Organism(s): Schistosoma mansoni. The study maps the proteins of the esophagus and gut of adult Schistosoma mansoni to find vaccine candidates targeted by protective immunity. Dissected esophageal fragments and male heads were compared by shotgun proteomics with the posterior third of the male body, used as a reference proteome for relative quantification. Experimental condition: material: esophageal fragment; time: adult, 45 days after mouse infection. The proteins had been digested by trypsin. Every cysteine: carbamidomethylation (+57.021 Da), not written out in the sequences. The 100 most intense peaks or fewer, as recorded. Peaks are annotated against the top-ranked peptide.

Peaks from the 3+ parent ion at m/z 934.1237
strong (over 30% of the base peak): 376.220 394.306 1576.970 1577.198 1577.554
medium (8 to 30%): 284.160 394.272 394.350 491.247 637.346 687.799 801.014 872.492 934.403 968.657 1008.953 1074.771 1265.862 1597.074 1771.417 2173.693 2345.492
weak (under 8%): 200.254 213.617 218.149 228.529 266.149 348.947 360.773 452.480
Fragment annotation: {"218.149": "y2", "266.149": "b3-H2O", "284.160": "b3", "376.220": "y4", "491.247": "y5"}
Possible identities:
1) SPVGFTCESFDLRPFDELVLDASAK (0.60)
Observed mass: 2799.349 Da